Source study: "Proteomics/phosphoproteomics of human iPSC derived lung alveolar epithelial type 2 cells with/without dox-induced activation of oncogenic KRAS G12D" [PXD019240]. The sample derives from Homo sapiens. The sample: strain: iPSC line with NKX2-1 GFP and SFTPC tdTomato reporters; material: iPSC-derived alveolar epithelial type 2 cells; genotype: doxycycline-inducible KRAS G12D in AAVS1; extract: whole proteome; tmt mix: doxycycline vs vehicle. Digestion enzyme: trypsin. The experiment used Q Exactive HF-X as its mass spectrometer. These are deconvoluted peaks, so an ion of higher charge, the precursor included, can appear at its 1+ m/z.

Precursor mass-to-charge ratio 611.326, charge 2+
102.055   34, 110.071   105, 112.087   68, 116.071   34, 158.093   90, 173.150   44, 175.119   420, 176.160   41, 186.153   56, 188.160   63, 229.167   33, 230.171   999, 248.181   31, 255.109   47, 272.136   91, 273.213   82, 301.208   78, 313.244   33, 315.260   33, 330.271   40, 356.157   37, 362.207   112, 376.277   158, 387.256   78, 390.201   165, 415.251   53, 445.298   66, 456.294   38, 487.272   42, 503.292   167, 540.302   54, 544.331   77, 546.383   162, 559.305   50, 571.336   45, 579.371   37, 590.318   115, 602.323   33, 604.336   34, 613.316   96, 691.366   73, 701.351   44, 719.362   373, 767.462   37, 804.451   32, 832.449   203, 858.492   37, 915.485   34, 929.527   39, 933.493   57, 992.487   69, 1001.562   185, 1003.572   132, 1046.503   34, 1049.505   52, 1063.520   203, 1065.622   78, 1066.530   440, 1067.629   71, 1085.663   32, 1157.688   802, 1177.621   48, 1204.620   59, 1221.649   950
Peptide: (tmt)-C(cam)LSELTNR (99%)
Calculated monoisotopic mass: 1220.6386 Da
Organism: Homo sapiens
Precursor neutral mass: 1220.637 Da
Order not fixed by the main ion series: L2-S3
Ion assignments: 102.055 imm. E, 112.087 imm. R-NH3, 158.093 y1-NH3, 175.119 y1, 230.171 intact tag, 272.136 y2-NH3, 362.207 a1, 390.201 b1, 590.318 b3, 602.323 p-H2O++, 691.366 a4, 701.351 b4-H2O, 719.362 b4, 804.451 a5, 832.449 b5, 915.485 b6-H2O, 933.493 b6, 1221.649 p